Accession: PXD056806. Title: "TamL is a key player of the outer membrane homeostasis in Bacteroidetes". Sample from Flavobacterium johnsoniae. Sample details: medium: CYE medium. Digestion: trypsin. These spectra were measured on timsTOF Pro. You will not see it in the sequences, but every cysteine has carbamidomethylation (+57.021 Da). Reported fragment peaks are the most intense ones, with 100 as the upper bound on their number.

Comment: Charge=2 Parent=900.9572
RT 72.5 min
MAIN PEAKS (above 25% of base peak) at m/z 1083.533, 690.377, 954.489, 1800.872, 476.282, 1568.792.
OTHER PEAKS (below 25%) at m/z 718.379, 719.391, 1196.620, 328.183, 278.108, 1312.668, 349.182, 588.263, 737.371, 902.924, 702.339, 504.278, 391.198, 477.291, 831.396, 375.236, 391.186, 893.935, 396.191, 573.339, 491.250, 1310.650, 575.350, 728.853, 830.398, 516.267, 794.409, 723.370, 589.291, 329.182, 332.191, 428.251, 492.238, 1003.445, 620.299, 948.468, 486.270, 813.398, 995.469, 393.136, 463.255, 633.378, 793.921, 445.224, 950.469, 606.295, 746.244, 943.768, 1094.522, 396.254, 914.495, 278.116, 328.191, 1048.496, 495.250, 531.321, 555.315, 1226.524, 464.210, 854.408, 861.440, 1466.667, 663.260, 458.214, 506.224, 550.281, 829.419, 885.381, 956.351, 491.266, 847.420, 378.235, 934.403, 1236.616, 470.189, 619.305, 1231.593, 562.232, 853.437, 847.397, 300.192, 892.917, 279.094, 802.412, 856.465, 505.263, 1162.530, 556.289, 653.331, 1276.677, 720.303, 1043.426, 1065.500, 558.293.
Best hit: DVIYNLETYDVTTVR [99%]
Mods: none | Chemical formula: C80H125N19O28 | Calculated monoisotopic mass: 1799.8941 Da | Precursor mass error: +3.2 ppm | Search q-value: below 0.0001 | Measured neutral mass: 1799.900 Da | Order not fixed by the main ion series: D1-I3, T13-R15
Peak annotations: y3 375.236, y4 476.282, y5 575.350, y6 690.377, y7 853.437, y8 954.489, y9 1083.533, y10 1196.620, y11 1310.650, y12^2+ 737.371, b3 328.183, b4 491.250, b6 718.379, b7 847.420, b8 948.468, y12-NH3^2+ 728.853, y13-H2O 1568.792, b5-NH3 588.263, b7-H2O 829.419, b7-NH3 830.398, a3 300.192, a4 463.255, internal-YN 278.116, internal-IYN 391.198, internal-IYNL 504.278